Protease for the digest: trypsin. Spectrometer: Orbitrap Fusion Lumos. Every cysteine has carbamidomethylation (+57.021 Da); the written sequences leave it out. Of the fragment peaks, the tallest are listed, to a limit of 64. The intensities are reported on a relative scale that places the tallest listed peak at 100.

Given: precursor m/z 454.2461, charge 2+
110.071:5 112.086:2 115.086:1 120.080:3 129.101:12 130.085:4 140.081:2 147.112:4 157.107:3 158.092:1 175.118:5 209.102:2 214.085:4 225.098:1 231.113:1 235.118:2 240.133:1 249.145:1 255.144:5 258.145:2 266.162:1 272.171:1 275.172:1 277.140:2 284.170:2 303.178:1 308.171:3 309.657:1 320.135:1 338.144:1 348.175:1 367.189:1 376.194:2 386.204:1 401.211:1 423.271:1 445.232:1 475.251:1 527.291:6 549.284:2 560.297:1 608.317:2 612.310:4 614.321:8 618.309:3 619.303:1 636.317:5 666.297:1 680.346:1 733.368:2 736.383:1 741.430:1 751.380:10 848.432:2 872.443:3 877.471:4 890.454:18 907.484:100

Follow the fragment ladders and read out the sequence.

Precursor m/z = 454.2461, charge = 2+, neutral mass = 906.478 Da.

The y series goes from the C-terminus, and its starting value is water plus a proton (19.018):
y1 175.118: +156.100 = R
y2 272.171: +97.053 = P
y? 527.291: +255.120 = unidentified residues
y? 614.321: +87.030 = S
y? 751.380: +137.059 = H
Interval from the last y ion to the full peptide (MH+): 156.10 = R

b ladder, starting at 1.007 for a proton, read from the N-terminus:
b? 549.284: +548.277 = unidentified residues
b? 636.317: +87.033 = S
b? 733.368: +97.051 = P
MH+ minus water minus the last b ion: 156.11 = R

From b 549.284, y 527.291 and the neutral mass: 168.08 = tentatively A + P, order unknown

From these steps alone: RHS[gap 168.08]SPR.

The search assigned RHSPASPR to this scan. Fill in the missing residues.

168.08 = PA (calculated 168.090)
Calculated mass 906.478 Da; observed 906.478 Da.

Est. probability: 99%
Interpreted peaks: precursor 907.484, y7 751.380, y6 614.321, y5 527.291, imm. H 110.071, y2-NH3 255.144, b6 636.317, y1 175.118, b6-H2O 618.309, y1-H2O 157.107, imm. R-NH3 112.086, y7++ 376.194, b2-NH3 277.140, b5 549.284, b7 733.368, y1-NH3 158.092, y2 272.171, b4-NH3++ 231.113, b7++ 367.189, b6-H2O++ 309.657